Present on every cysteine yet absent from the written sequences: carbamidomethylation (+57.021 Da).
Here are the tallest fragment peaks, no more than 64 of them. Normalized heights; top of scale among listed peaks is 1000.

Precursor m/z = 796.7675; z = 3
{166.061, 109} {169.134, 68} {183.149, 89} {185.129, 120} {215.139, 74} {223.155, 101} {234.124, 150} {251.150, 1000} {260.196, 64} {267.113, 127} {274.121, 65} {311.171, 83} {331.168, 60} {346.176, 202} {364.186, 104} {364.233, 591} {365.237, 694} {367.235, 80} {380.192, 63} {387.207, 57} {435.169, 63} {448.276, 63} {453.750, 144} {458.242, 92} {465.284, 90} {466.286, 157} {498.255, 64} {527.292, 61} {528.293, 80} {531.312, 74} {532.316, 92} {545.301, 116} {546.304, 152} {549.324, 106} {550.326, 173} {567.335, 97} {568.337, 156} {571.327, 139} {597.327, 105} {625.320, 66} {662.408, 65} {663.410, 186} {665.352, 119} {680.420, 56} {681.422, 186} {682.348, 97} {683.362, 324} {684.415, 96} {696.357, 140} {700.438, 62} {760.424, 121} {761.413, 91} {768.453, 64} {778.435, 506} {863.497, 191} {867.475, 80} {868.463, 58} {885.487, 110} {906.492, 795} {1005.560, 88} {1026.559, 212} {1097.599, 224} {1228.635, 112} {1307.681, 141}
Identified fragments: 625.32 y5, 696.36 y6, 906.49 y8, 453.75 y8(2+), 1005.56 y9, 597.33 y11(2+), 1307.68 y12, 185.13 b2, 458.24 b4, 571.33 b5, 684.42 b6, 885.49 b8, 545.30 y10-17(2+), 867.48 b8-18, 868.46 b8-17, 311.17 internal NPV, 387.21 internal IIC, 498.26 internal PIASE
Putative peptide: AIICIISNPVNSTVPIASEVYK
Match probability: 99%
Mods: only the fixed ones
Molecular formula: C107H178N26O33S
Error: +1.5 ppm
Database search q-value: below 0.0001
Residues whose order the peaks leave open: A1-I2, I3-C4, S7-N8, P9-V10, S12-T13, P15-I16, S18-K22

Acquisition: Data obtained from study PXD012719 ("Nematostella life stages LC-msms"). Organism: Nematostella vectensis. Digestion protease: trypsin. Instrument: Q Exactive; fragmentation: HCD.